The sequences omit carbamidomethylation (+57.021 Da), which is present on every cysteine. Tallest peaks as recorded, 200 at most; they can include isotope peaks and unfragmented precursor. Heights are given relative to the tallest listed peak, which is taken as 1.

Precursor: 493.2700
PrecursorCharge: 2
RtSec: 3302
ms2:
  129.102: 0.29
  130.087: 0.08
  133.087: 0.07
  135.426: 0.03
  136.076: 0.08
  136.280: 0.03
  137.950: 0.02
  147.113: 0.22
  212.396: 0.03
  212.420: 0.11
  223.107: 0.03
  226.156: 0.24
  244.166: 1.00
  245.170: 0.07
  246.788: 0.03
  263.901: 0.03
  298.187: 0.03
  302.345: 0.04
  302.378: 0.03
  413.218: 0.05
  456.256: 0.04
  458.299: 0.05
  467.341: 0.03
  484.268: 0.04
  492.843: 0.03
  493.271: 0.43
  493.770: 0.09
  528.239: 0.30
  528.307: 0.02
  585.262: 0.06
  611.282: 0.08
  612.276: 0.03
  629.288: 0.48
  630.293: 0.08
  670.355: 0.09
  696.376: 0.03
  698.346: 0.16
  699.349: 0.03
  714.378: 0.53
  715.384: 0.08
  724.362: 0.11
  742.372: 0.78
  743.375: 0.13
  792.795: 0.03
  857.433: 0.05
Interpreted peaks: y1 +K (147.11); y2 +P (244.17); y4 +TL (458.30); b2 +(+27.99)-LR (298.19); b3 +D (413.22); b4 +D (528.24); b5 +T (629.29); b6 +L (742.37); y1-18 (129.10); y1-17 (130.09); y2-18 (226.16); b5-18 (611.28); b6-18 (724.36); a6 (714.38); precursor-18^2 (484.27); precursor^2 (493.27); y2 isotope (245.17); precursor^2 isotope (493.77); b5 isotope (630.29); a6 isotope (715.38); b6 isotope (743.38)
First choice: (+27.99)-LRDDTLPK (high, 85%) or something else (very low, 15%)
Matched intensity: 82%; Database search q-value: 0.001; Source protein: Cytochrome b-c1 complex subunit 1, mitochondrial (COR1, P07256); Protein positions: 251-258; Taxon: Saccharomyces cerevisiae; Neutral mass: 984.525 Da; Stretches of unproven order: L1-R2

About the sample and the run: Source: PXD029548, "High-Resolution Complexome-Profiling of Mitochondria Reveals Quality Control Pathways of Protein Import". The sample comes from Saccharomyces cerevisiae. Sample conditions: material: isolated mitochondria; extract: digitonin-solubilised protein complexes, blue native gel slice; fraction: gel slice 113. For digestion, trypsin was used. The experiment used Orbitrap Exploris 480 as its mass spectrometer.